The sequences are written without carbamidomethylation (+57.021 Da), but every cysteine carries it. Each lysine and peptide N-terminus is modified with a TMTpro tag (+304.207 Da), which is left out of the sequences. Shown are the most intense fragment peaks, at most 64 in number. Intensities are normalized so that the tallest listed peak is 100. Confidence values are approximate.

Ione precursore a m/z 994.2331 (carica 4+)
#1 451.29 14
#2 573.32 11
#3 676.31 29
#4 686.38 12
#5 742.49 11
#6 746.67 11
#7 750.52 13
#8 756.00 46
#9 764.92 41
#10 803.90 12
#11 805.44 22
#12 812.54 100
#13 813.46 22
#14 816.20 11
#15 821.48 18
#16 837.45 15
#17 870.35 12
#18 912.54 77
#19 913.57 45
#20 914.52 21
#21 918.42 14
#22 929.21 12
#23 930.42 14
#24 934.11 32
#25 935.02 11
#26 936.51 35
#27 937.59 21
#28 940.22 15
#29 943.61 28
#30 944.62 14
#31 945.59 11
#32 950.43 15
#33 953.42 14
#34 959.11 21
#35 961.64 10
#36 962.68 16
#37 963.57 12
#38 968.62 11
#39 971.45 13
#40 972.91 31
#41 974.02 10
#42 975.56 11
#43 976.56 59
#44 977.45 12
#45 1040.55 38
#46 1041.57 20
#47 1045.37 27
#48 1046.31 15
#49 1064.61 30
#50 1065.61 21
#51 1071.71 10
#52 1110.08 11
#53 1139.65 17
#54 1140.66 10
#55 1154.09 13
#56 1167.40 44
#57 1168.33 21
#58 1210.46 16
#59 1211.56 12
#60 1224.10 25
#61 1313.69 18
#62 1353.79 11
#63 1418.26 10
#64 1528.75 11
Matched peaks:
| m/z | ion |
|---|---|
| 573.32 | y5 |
| 686.38 | y6 +L |
| 912.54 | y8 +PE |
| 1040.55 | y9 +Q |
| 1139.65 | y10 +V |
| 1353.79 | y12 +TL |
| 940.22 | y17++ |
| 1045.37 | y19++ +LP |
| 1110.08 | y20++ +E |
| 1167.40 | y21++ +D |
| 1224.10 | y22++ +I |
| 750.52 | b4 |
| 1210.46 | b8 |
| 1528.75 | b11 +CGT |
| 764.92 | b11++ |
| 1418.26 | b23++ |
| 913.57 | y8 13C |
| 1041.57 | y9 13C |
| 1140.66 | y10 13C |
| 1211.56 | b8 13C |
Putative IDs:
1. NTDDDDDDCGTIDELPPDSLITLVQPELPTLSR (90%)
Precursor mass error: +1.9 ppm
Share of listed intensity explained: 34%
From protein: HEAT repeat-containing protein 5B (HEATR5B, Q9P2D3)
Residues: 1450-1482
Stretches of unproven order: N1-D4, C9-T11, L15-P16, P17-I21, T22-L23, P26-E27, P29-R33

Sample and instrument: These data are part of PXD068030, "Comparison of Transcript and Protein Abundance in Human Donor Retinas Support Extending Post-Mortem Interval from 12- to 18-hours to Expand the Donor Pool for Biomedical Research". In terms of species, the sample is from Homo sapiens. Sample details: material: retina (macular punch inferior to fovea); mixed in multiplex: post-mortem interval 12 h and 18 h, 7 donors; fraction: high pH fraction 20% acetonitrile. Peptides were generated by digestion with trypsin. Fragmentation by CID; spectra measured on Orbitrap Eclipse. The fragment scans are low resolution (about ±0.5 m/z).